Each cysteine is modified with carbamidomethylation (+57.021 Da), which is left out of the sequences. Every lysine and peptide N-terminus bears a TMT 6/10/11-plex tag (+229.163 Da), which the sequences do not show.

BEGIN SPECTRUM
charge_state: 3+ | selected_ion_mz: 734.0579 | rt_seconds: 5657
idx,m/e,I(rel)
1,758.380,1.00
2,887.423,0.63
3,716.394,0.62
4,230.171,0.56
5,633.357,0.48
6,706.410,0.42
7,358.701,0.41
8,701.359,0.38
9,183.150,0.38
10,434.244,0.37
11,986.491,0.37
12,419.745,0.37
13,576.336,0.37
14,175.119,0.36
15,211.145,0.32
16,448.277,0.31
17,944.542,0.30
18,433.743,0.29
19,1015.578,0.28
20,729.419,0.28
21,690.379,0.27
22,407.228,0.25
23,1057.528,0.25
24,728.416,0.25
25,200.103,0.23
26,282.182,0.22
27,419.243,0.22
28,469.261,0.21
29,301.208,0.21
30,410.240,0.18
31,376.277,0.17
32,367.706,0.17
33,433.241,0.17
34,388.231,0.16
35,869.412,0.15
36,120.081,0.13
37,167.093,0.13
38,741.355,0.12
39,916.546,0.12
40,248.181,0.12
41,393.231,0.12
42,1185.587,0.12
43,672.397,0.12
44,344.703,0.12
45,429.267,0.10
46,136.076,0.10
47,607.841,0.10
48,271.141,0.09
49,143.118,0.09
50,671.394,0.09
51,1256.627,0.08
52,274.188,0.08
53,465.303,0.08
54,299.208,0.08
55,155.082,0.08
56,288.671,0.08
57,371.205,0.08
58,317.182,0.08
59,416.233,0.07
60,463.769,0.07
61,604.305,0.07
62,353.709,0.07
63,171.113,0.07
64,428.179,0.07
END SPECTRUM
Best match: AFQGTPLAQAVEGPSENVR (firm)
Molecular formula: C93[13C]4H155N26[15N]O31
Monoisotopic mass: 2199.1487 Da
Precursor mass error: +1.4 ppm
Backbone bonds with an ion: 15 of 18
Protein: Cytochrome b-c1 complex subunit 1, mitochondrial (Uqcrc1, Q9CZ13)
Termini: one end was not made by the enzyme
Residues the ladder does not order: T5-L7, S15-E16
Labelled peaks: immonium F 120.081, AV-CO internal 143.118, GP internal 155.082, AV internal 171.113, y1 175.119, PL-CO internal 183.150, AQ internal 200.103, PL internal 211.145, whole tag 230.171, AQA internal 271.141, y2 274.188, PLA internal 282.182, b1 301.208, y3-NH3 371.205, y3 388.231, PLAQ internal 410.240, PSEN internal 428.179, b2 448.277, b3 576.336, y5 604.305, b4 633.357, y6 701.359, b5-H2O 716.394, y7-NH3 741.355, y7 758.380, y8-H2O 869.412, y8 887.423, a7 916.546, b7 944.542, y9 986.491, b8 1015.578, y10 1057.528, y11 1185.587, y12 1256.627

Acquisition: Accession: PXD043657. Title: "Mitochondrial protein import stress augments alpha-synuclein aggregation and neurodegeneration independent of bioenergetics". Source organism: Mus musculus. Recorded for this sample: material: spinal cord, Triton X-100 insoluble fraction; extract: 0.5% Triton X-100 insoluble fraction. Proteins were subjected to digestion with trypsin. The instrument in this experiment was Orbitrap Fusion Lumos.